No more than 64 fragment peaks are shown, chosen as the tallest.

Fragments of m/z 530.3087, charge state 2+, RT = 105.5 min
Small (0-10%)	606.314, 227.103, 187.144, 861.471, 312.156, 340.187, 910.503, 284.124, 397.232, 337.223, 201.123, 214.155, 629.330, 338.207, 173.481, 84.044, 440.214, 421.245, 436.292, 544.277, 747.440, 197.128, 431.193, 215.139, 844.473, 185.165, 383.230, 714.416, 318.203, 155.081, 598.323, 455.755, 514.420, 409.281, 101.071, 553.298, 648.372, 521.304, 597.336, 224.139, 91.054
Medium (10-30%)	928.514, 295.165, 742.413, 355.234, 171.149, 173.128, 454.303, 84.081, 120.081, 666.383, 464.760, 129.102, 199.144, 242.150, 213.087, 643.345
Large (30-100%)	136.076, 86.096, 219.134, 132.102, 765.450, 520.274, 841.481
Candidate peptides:
1. VVFGPELVSL - 98%
Molecular formula: C51H82N10O14
Calculated mass: 1058.6012 Da
Mass error: +1.6 ppm
Matched intensity: 45%
Bond coverage: 5 of 9
Protein match: Major vault protein (MVP, Q14764)
Position in protein: 480-489
Observed mass: 1058.603 Da
Ions assigned: 132.10 [y1]; 219.13 [y2]; 318.20 [y3]; 861.47 [y8]; 199.14 [b2]; 629.33 [b6]; 742.41 [b7]; 841.48 [b8]; 928.51 [b9]; 201.12 [y2-H2O]; 910.50 [b9-H2O]; 171.15 [a2]; 714.42 [a7]; 521.30 [precursor-H2O++]; 155.08 [internal GP]; 227.10 [internal PE]; 284.12 [internal GPE]; 340.19 [internal PEL]; 431.19 [internal FGPE]; 84.04 [immonium E-H2O]; 86.10 [immonium L/I]; 120.08 [immonium F]
Probably mixed in: QLLVPDVYL/2 at m/z 530.31, with 242.15 [b2]; 295.17 [y2]; 355.23 [b3]; 454.30 [b4]; 606.31 [y5]; 666.38 [b6]; 765.45 [b7]

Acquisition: Sample species: Homo sapiens. The samples were not digested with a protease. MS/MS on Orbitrap Fusion, fragmentation by HCD.